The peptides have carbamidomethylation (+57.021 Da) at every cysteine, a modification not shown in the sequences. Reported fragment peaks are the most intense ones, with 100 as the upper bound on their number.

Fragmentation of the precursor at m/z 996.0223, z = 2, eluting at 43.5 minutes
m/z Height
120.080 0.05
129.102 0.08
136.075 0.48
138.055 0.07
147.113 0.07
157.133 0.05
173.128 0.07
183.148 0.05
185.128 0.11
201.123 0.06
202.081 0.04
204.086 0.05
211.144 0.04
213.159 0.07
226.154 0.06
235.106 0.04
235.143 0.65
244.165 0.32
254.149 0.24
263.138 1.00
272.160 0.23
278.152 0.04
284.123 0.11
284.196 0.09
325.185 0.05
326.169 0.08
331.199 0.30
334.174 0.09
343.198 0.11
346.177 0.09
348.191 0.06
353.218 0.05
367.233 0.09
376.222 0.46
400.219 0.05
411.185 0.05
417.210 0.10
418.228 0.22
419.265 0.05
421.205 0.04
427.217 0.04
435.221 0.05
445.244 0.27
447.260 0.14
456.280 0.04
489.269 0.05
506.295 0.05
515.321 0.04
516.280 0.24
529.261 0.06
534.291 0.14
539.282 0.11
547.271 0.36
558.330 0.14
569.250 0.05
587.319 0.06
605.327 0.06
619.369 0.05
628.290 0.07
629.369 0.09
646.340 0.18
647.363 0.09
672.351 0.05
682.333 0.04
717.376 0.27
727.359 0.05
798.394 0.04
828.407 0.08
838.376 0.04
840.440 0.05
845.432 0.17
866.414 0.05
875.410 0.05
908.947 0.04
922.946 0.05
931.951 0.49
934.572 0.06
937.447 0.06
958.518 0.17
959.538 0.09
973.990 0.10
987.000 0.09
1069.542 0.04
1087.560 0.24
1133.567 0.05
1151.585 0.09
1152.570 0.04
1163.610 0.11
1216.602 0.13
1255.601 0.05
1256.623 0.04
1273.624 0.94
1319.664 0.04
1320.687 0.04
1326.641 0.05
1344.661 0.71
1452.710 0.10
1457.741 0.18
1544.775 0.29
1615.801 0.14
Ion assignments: 147.113 is y1 | 244.165 is y2 | 331.199 is y3 | 418.228 is y4 | 547.271 is y5 | 646.340 is y6 | 717.376 is y7 | 845.432 is y8 | 958.518 is y9 | 1087.560 is y10 | 1216.602 is y11 | 1273.624 is y12 | 1344.661 is y13 | 1457.741 is y14 | 1544.775 is y15 | 1615.801 is y16 | 263.138 is b2 | 376.222 is b3 | 447.260 is b4 | 534.291 is b5 | 129.102 is y1-H2O | 226.154 is y2-H2O | 400.219 is y4-H2O | 529.261 is y5-H2O | 828.407 is y8-NH3 | 1069.542 is y10-H2O | 1326.641 is y13-H2O | 516.280 is b5-H2O | 629.369 is b6-H2O | 235.143 is a2 | 419.265 is a4 | 506.295 is a5 | 157.133 is int(LA-CO) | 173.128 is int(SL-CO) | 185.128 is int(LA) | 201.123 is int(SL) | 213.159 is int(VL) | 254.149 is int(LAS-H2O) | 272.160 is int(LAS) | 284.196 is int(VLA) | 343.198 is int(ASLA) | 136.075 is imm(Y)
Peptide candidates:
* YVLASLAGEELQAVESSPK (99%)
Modifications: none
Formula: C88H143N21O31
Precursor mass error: +2.1 ppm
Bond coverage: 17 of 18
Organism: Homo sapiens
Observed mass: 1990.030 Da
Residues whose order the peaks leave open: Y1-V2

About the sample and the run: The sample was sourced from Homo sapiens. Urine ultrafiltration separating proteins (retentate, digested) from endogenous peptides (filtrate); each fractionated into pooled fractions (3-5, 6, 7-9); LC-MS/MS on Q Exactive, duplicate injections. Conditions of this sample: material: urine; clinical group: healthy; extract: protein fraction (ultrafiltration retentate, digested); fraction: fraction 3-5; method: LC-MS/MS, Q Exactive. How were the ions fragmented? By HCD.